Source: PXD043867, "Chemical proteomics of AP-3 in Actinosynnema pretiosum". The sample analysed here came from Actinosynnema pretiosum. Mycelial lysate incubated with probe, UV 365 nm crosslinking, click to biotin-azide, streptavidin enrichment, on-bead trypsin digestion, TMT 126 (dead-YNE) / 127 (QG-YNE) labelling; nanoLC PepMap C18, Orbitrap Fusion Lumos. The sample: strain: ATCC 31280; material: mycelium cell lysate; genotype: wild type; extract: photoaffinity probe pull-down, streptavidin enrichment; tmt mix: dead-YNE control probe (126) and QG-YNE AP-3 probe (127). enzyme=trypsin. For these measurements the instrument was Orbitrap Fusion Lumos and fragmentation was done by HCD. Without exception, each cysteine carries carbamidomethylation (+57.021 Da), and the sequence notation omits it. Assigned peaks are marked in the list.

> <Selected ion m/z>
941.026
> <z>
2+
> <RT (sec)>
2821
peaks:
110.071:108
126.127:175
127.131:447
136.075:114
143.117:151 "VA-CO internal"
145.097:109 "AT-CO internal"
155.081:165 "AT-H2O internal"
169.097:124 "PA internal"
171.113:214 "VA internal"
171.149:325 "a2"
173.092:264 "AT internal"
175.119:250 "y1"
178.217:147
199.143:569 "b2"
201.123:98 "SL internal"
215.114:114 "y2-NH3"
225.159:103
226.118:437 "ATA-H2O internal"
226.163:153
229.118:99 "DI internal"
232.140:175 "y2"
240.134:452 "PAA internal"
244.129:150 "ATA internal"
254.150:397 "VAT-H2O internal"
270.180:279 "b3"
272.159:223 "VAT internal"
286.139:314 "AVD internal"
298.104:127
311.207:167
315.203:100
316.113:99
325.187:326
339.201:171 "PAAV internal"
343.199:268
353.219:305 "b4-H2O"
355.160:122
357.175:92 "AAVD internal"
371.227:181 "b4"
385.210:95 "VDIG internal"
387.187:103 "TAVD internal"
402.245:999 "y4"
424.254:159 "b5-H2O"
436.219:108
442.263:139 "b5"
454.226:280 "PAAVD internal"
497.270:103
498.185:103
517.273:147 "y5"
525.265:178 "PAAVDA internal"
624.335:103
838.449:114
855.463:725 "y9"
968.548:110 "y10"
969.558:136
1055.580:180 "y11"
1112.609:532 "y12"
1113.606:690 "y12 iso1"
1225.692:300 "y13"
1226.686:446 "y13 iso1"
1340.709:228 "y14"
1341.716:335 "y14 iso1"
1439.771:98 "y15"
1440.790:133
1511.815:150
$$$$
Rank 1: VVATAVDIGSLPAAVDAVGR [99%]
Modified residues: none
Formula: C82H141N23O27
Theoretical neutral mass: 1880.0367 Da
Matched intensity: 77%
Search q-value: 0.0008
Order not fixed by the main ion series: P12-V15, A17-V18